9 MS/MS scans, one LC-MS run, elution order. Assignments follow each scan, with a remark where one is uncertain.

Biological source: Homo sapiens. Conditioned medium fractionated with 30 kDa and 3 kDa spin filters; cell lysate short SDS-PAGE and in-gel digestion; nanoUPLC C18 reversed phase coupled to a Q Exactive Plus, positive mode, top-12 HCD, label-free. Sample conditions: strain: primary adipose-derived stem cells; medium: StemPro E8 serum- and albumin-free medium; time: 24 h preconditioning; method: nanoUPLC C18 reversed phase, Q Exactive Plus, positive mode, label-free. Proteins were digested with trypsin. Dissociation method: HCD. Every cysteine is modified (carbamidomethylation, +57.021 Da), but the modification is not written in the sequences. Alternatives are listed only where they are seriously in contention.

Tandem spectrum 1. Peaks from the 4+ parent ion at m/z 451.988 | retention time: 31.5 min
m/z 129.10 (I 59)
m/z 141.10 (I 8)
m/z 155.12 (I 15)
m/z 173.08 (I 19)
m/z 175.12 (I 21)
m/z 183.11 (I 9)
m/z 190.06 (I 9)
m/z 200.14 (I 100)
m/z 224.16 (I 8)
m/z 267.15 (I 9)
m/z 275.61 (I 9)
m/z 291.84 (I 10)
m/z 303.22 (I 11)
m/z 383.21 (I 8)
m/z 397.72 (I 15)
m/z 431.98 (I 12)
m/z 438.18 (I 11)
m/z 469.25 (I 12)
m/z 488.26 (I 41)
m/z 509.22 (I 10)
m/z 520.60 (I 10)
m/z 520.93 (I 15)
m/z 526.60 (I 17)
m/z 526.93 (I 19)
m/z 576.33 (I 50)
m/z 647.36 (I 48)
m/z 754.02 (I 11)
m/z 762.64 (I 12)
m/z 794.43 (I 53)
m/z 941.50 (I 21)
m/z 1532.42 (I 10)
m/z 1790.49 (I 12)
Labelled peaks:
a2 200.14
y6 794.43
y4 576.33
y5 647.36
y12(3+) 488.26
y1 175.12
y7 941.50
y13(3+) M+1 526.93
y13(3+) 526.60
y6(2+) 397.72
y11(3+) 469.25
y2 303.22
Best candidate: NIN[+0.9840]GHQAKFFACIKR
How sure: favoured, 75%
Runners-up: N[+0.9840]INGHQAKFFACIKR - outside chance, 15%; NINGHQ[+0.9840]AKFFACIKR - outside chance, 10%
Observed mass: 1803.923 Da

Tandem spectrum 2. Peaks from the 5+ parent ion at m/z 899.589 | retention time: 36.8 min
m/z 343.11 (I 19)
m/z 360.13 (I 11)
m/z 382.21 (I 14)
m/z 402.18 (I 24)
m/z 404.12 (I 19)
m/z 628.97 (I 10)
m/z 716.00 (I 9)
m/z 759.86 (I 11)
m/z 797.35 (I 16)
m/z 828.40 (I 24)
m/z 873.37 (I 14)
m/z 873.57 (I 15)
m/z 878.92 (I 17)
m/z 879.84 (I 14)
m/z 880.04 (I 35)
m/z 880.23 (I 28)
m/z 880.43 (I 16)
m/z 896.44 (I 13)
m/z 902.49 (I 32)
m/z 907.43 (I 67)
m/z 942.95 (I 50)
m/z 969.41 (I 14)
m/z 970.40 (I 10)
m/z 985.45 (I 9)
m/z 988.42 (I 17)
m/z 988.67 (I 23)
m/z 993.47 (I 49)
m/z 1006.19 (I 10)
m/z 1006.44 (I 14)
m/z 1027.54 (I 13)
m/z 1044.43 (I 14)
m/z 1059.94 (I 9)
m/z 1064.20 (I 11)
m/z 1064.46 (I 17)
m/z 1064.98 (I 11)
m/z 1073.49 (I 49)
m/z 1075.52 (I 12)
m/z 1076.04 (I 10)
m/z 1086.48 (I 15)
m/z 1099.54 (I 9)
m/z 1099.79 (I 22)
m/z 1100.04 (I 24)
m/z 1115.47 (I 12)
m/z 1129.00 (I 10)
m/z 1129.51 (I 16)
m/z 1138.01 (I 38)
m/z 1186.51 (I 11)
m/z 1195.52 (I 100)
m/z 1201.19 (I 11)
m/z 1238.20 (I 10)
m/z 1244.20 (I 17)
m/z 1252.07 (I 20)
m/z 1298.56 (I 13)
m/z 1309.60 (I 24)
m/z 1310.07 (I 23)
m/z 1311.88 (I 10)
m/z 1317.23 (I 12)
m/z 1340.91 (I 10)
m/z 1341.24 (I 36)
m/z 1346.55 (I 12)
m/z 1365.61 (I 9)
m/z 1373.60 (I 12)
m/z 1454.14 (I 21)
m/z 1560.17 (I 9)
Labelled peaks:
y20(2+) 1195.52
y15(2+) 907.43
y16(2+) 942.95
y18(2+) 1073.49
y17(2+) 993.47
y19(2+) 1138.01
y34(3+) M+1 1341.24
y7 902.49
y13(2+) 828.40
b3 402.18
y21(2+) 1252.07
internal CQD 404.12
y14(2+) 878.92
y19-NH3(2+) 1129.51
y20(3+) 797.35
y24(3+) 969.41
y33(3+) 1317.23
y23(2+) 1373.60
y12(2+) 759.86
internal QCA 360.13
y18-NH3(2+) 1064.98
y16(3+) 628.97
y19-H2O(2+) 1129.00
y34(3+) 1340.91
y18(3+) 716.00
y26(2+) 1560.17
Best candidate: IQCAAGYEQSEHNVCQDIDECTAGTHNCRADQVCINLR selected as M+1
How sure: favoured, 80%
Runners-up: something else - outside chance, 20%
Observed mass: 4492.909 Da (M+1 peak)

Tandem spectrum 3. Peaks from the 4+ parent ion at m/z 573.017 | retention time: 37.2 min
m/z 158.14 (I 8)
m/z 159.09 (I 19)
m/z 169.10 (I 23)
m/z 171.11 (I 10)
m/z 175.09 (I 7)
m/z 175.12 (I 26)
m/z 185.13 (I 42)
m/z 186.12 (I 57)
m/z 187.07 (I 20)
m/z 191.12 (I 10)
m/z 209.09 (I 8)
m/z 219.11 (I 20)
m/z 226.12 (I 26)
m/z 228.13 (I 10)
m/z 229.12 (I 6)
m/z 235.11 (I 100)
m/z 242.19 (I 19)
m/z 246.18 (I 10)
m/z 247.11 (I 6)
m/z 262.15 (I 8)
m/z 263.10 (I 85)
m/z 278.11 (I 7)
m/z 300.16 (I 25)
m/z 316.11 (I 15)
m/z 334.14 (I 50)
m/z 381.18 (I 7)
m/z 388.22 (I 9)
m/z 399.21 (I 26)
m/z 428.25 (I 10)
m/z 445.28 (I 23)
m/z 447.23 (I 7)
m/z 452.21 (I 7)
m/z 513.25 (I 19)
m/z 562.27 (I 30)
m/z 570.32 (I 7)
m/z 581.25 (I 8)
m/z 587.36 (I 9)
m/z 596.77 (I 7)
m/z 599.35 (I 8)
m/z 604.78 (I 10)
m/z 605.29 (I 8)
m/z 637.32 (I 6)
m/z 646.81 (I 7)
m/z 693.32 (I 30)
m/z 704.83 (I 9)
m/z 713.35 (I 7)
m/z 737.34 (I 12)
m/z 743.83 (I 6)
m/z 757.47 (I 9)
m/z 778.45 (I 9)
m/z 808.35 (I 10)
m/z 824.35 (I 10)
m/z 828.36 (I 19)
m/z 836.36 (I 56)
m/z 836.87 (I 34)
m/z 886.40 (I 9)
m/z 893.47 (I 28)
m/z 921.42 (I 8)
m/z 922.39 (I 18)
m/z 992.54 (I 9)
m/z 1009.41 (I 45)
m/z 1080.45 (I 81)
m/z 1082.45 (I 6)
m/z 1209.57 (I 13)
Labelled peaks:
y9 1080.45
y14(2+) 836.36
internal DFA 334.14
y8 1009.41
b2 185.13
y5 693.32
y4 562.27
y1 175.12
y3 399.21
b3 300.16
y10(2+) 604.78
y6 808.35
internal AVG 228.13
y2 262.15
y16(2+) 921.42
b4 447.23
Best candidate: ALDFAVGEYNKASNDMYHSR selected as M+1
How sure: probable, 90%
Runners-up: none found
Elemental formula: C99H146N28O33S
Observed mass: 2288.039 Da (M+1 peak)

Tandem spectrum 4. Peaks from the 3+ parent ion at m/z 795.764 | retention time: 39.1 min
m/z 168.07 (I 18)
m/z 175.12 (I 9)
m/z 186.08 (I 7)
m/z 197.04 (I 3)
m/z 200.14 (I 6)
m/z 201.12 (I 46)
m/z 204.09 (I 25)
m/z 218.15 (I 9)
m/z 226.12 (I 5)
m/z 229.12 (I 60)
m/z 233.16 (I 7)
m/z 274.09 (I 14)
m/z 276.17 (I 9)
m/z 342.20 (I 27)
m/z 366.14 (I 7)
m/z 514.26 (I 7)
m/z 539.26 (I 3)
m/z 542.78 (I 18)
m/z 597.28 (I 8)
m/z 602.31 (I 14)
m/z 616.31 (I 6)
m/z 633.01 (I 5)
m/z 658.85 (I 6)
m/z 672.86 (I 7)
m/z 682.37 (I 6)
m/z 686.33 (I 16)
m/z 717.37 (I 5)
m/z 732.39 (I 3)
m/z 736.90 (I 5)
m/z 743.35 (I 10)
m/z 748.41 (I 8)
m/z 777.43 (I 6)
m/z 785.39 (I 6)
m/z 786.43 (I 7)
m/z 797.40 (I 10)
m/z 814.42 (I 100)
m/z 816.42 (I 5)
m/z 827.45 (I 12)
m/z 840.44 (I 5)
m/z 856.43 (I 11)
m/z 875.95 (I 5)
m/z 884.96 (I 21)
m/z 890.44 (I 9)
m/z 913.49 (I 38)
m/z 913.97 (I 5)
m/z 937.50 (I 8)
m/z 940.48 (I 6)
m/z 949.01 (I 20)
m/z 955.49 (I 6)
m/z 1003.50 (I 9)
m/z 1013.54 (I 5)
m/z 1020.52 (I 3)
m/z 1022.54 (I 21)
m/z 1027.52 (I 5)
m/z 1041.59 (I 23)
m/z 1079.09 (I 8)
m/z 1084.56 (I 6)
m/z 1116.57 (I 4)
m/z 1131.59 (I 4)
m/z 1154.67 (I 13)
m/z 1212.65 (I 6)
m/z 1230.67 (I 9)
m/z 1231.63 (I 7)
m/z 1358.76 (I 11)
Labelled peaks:
y7 814.42
b2 229.12
a2 201.12
y8 913.49
b3 342.20
y9 1041.59
y18(2+) 1022.54
y16(2+) 884.96
y17(2+) 949.01
b10(2+) 542.78
y5-H2O 602.31
y10 1154.67
y15(2+) 827.45
y12 1358.76
y7-NH3 797.40
y2 218.15
internal FK 276.17
internal PPRMD 597.28
y19(2+) 1079.09
y13(2+) 748.41
b14(2+) 786.43
b11 1231.63
b9(2+) 514.26
b12(2+) 672.86
b11(2+) 616.31
y2-H2O 200.14
b14-H2O(2+) 777.43
b13(2+) 736.90
y6 717.37
y16-H2O(2+) 875.95
b9 1027.52
y18-H2O(2+) 1013.54
b6 732.39
Best candidate: DLLFKDSAHGFLKVPPRMDAK
How sure: secure, 99%
Runners-up: none found
Elemental formula: C109H173N29O29S
Observed mass: 2384.270 Da

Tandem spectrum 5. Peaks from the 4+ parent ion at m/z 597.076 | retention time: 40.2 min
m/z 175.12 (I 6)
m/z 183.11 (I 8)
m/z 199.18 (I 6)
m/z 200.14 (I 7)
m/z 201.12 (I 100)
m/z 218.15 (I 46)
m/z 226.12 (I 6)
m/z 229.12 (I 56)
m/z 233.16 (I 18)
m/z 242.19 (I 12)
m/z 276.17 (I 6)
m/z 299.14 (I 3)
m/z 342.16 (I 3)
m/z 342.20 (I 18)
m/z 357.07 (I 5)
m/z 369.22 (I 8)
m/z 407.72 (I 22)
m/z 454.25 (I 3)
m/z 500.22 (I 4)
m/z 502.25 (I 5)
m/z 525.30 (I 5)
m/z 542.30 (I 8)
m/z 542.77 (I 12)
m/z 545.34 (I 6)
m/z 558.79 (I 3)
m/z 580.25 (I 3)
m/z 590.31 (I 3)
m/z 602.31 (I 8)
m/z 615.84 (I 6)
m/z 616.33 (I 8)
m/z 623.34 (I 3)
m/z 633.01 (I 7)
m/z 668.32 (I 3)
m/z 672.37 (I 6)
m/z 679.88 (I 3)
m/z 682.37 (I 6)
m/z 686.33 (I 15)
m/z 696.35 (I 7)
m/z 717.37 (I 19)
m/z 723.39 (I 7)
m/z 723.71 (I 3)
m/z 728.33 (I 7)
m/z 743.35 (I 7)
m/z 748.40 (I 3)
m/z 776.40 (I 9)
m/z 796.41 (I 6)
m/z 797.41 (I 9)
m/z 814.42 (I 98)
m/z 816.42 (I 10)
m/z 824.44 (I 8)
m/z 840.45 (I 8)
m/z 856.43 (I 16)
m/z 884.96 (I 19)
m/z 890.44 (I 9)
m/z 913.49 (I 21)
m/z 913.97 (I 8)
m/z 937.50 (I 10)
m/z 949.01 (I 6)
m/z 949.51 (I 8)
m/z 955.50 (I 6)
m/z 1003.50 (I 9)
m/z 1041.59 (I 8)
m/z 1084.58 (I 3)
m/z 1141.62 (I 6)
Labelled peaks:
a2 201.12
y7 814.42
b2 229.12
y2 218.15
y7(2+) 407.72
y8 913.49
y16(2+) 884.96
y6 717.37
b3 342.20
b10(2+) 542.77
internal LK 242.19
y7-NH3 797.41
y17(2+) M+1 949.51
y9 1041.59
y5-H2O 602.31
y17(3+) 633.01
y2-H2O 200.14
b19(3+) 723.39
y17(2+) 949.01
y7-H2O 796.41
internal FK 276.17
y16(3+) 590.31
b19(2+) 1084.58
internal PPRMDA 668.32
y12(2+) 679.88
Best candidate: DLLFKDSAHGFLKVPPRMDAK
How sure: secure, 99%
Runners-up: none found
Elemental formula: C109H173N29O29S
Observed mass: 2384.275 Da

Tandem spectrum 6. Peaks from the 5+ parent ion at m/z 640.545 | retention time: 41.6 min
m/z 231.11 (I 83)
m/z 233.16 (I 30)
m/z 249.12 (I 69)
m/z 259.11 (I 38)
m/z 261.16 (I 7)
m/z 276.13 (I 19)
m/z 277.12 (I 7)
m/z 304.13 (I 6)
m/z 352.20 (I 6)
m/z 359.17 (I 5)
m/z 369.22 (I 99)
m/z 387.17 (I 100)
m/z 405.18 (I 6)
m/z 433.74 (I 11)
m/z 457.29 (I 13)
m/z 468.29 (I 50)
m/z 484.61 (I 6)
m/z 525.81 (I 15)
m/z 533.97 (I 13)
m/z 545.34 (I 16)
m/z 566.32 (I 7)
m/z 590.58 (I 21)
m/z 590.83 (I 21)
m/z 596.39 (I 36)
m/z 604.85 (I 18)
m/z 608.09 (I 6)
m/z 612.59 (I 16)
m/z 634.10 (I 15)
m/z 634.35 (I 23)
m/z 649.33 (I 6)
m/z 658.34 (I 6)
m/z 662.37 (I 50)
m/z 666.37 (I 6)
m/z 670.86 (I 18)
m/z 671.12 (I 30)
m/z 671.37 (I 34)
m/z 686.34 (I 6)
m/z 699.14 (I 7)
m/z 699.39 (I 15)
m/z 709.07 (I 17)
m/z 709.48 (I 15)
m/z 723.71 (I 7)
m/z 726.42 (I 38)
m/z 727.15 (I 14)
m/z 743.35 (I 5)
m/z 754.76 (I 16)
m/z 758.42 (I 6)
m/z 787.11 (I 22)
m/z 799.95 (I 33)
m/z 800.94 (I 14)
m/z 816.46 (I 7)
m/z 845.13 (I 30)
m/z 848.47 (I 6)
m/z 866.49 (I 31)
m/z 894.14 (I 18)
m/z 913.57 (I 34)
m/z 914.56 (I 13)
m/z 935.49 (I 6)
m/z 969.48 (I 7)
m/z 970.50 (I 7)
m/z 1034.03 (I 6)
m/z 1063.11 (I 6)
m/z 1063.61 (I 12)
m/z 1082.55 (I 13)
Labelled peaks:
b3-H2O 387.17
y3 369.22
a2 249.12
y4 468.29
y12(2+) 662.37
b2-H2O 259.11
y13(2+) 726.42
y5 596.39
y8 913.57
y14(2+) 799.95
internal LF-CO 233.16
y23(3+) 845.13
y21(3+) 787.11
internal FQ 276.13
y11(2+) 604.85
y24(3+) 894.14
y19(3+) 709.07
y20(3+) 754.76
y9(2+) 525.81
y6 709.48
y8(2+) 457.29
y19(2+) M+1 1063.61
internal LF 261.16
b2 277.12
y13(3+) 484.61
y19(2+) 1063.11
b3 405.18
y3-NH3 352.20
Best candidate: EFQLFSSPHGKDLLFKDSAHGFLKVPPR selected as M+1
How sure: probable, 90%
Runners-up: none found
Elemental formula: C150H225N39O39
Observed mass: 3197.689 Da (M+1 peak)

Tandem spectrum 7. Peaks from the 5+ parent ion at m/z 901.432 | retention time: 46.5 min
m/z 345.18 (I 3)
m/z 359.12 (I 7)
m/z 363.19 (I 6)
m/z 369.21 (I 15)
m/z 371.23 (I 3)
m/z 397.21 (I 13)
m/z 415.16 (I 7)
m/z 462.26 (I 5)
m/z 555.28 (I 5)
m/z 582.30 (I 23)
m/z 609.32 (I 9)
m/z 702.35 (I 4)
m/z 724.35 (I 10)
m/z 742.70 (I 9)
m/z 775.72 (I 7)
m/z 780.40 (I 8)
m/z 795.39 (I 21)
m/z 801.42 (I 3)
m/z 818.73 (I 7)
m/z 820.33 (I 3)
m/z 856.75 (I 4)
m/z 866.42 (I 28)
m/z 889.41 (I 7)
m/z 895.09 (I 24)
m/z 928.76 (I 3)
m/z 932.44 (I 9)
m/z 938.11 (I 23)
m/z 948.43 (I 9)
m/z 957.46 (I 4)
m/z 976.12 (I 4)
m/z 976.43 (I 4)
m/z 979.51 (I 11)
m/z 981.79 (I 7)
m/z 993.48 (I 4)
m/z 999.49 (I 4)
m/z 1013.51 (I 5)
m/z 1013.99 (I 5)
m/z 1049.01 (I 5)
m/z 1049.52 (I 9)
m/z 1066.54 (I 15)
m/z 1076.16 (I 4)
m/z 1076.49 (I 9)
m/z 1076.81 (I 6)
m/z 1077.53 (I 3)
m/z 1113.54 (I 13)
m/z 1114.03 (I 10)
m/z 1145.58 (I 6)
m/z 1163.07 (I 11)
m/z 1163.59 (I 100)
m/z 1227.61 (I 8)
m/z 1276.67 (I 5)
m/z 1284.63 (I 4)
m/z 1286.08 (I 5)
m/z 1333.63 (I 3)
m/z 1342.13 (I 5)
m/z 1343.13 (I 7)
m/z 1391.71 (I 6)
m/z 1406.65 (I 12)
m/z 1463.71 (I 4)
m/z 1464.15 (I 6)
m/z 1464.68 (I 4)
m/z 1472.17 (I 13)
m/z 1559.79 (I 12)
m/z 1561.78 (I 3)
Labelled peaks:
y11 1163.59
y8 866.42
b22(3+) 895.09
b23(3+) 938.11
y11(2+) 582.30
y7 795.39
internal PSLA 369.21
y10 1066.54
internal PADL 397.21
b24(2+) 1472.17
b18(2+) 1113.54
b23(2+) 1406.65
y15 1559.79
b19(2+) 1163.07
y9 979.51
y6 724.35
y10-NH3 1049.52
b18(3+) 742.70
b27(3+) M+1 1076.49
y5 609.32
b7 948.43
b20(2+) 1227.61
y15(2+) 780.40
b19(3+) 775.72
b24(3+) 981.79
internal MPAD 415.16
b20(3+) 818.73
internal END 359.12
y3 363.19
y13 1391.71
y11-H2O 1145.58
internal PSLAAD 555.28
b17(2+) 1049.01
b16(2+) 1013.51
y12 1276.67
b22(2+) 1342.13
y4 462.26
b21(3+) 856.75
b21(2+) 1284.63
b27(3+) 1076.16
y3-H2O 345.18
b6 820.33
b22-NH3(2+) 1333.63
b3 371.23
Best candidate: LKECCEKPLLEKSHCIAEVENDEMPADLPSLAADFVESK selected as M+1
How sure: probable, 90%
Runners-up: none found
Elemental formula: C192H309N49O67S4
Observed mass: 4502.124 Da (M+1 peak)

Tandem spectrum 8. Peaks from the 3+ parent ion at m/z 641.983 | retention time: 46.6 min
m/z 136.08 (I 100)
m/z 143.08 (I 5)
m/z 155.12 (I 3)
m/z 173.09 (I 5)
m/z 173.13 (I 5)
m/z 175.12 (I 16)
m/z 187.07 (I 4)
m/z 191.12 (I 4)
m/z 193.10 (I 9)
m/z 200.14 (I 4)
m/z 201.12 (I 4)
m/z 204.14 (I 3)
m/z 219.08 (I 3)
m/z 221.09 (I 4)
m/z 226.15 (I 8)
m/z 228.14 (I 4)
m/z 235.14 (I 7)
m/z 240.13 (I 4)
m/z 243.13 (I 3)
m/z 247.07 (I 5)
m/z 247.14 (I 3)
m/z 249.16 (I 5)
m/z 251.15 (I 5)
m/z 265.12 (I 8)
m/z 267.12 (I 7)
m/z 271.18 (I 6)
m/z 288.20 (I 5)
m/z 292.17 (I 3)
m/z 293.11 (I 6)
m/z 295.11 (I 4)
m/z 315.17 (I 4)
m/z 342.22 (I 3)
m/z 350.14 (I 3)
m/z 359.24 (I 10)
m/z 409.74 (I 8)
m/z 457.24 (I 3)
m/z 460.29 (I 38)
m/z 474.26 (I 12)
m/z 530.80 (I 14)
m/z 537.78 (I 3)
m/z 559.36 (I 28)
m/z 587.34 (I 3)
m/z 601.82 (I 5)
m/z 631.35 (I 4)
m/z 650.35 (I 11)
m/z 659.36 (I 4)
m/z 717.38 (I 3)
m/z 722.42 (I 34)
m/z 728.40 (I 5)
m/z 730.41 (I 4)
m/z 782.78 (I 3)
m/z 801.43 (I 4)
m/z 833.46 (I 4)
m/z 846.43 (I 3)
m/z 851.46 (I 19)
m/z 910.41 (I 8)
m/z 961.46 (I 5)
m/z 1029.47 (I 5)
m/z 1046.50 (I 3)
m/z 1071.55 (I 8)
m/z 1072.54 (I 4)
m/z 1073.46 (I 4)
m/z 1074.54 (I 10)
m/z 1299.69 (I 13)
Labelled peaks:
Y immonium 136.08
y4 460.29
y6 722.42
y5 559.36
y7 851.46
y1 175.12
y3 359.24
internal GY-CO 193.10
b8 910.41
y9 1071.55
internal YE-CO 265.12
internal MY-CO 267.12
y2-NH3 271.18
internal YE 293.11
b2 247.07
internal TA 173.09
internal VT-CO 173.13
y2 288.20
y7-H2O 833.46
internal VT 201.12
internal MY 295.11
internal GY 221.09
internal AK 200.14
internal DA 187.07
internal DAK 315.17
internal GYE 350.14
a2 219.08
y3-NH3 342.22
Best candidate: MDAKMYLGYEYVTAIR
How sure: secure, 99%
Runners-up: none found
Elemental formula: C87H134N20O25S2
Observed mass: 1922.927 Da

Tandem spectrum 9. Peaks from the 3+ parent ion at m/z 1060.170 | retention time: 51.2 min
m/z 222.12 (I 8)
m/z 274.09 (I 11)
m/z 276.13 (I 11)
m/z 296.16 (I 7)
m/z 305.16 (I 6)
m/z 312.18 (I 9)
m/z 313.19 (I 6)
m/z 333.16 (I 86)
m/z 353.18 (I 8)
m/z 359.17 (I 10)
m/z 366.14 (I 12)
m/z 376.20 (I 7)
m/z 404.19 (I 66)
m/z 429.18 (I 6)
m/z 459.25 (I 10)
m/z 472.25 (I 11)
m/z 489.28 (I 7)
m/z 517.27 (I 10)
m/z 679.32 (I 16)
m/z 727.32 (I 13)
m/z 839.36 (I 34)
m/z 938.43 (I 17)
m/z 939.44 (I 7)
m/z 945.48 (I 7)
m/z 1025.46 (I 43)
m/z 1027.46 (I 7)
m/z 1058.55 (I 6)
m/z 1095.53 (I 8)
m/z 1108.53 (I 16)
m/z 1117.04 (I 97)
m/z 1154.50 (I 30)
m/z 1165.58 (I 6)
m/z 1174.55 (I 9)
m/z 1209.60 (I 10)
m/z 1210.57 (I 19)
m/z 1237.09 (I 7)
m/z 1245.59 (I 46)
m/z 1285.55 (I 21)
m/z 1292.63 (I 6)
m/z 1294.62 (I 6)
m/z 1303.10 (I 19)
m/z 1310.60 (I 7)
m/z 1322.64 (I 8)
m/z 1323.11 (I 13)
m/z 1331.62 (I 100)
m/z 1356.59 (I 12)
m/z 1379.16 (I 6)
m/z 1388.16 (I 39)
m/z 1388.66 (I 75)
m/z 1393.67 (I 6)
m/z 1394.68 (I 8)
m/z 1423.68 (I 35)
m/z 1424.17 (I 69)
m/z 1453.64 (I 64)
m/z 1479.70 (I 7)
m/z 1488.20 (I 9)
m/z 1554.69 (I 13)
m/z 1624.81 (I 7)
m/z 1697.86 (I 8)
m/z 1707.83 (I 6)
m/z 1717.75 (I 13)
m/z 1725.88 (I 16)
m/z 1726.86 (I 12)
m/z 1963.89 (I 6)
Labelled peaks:
y23(2+) 1331.62
y18(2+) 1117.04
b3 333.16
y24(2+) M+1 1388.66
y25(2+) M+1 1424.17
b4 404.19
y12 1453.64
y21(2+) 1245.59
y8 1025.46
y24(2+) 1388.16
y25(2+) 1423.68
y6 839.36
y9 1154.50
y10 1285.55
y22(2+) 1303.10
y7 938.43
y18-NH3(2+) 1108.53
y5 679.32
b16 1725.88
y23-NH3(2+) 1323.11
y14 1717.75
y12(2+) 727.32
y13 1554.69
y11 1356.59
internal FQ 276.13
b5 517.27
y3 459.25
y2 312.18
y19(2+) 1174.55
a16 1697.86
a5 489.28
a4 376.20
b15 1624.81
b16-H2O 1707.83
internal PAME 429.18
internal QAL 313.19
a3 305.16
y24-H2O(2+) 1379.16
y16 1963.89
Best candidate: GFQALGDAADIRFVYTPAMESVCGYFHR
How sure: secure, 99%
Runners-up: none found
Elemental formula: C143H208N38O41S2
Observed mass: 3177.488 Da